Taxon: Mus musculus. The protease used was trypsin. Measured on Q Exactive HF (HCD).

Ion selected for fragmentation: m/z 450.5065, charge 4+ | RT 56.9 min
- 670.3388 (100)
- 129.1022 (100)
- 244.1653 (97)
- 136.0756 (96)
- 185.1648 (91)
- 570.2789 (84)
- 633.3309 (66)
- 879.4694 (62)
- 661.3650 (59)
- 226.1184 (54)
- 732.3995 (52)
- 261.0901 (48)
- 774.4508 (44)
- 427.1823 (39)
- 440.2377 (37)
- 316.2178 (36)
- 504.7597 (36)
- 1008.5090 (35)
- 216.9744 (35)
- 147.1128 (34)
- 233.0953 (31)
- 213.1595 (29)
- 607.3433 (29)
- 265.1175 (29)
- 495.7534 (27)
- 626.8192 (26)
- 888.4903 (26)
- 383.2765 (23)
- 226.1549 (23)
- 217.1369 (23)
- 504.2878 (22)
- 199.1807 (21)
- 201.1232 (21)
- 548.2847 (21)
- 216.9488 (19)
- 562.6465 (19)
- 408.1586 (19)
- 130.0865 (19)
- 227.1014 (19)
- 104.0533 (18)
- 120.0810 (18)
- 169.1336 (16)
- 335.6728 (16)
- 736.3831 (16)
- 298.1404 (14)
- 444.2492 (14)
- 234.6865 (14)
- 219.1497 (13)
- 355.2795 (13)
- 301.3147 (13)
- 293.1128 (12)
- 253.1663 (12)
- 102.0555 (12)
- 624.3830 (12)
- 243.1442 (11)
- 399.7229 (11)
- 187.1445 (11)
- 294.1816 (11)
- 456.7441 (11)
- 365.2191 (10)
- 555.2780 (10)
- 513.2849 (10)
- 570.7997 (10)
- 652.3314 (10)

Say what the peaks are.
147.1128: y1 +K; 244.1653: y2 +P; 444.2492: y4 +AE; 670.3388: y6 +PE; 335.6728: y6++; 399.7229: y7++ +K; 456.7441: y8++ +N; 513.2849: y9++ +L; 570.7997: y10++ +D; 652.3314: y11++ +Y; 562.6465: y14+++ +LRI; 383.2765: b3 +LLR; 774.4508: b6 +IYD; 129.1022: y1-H2O; 130.0865: y1-NH3; 226.1549: y2-H2O; 555.2780: y5-H2O; 199.1807: a2; 355.2795: a3; 298.1404: internal PEA; 427.1823: internal PEAE; 548.2847: internal RIYD; 102.0555: immonium E; 136.0756: immonium Y

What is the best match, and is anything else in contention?
LLRIYDLNKPEAEPK
Chance of being right: 99%
Alternatives: none
Likely also present: VLMEFVENSRK (3+, m/z 451.24): 213.1595: b2; 504.2878: y4; 633.3309: y5; 732.3995: y6; 879.4694: y7; 1008.5090: y8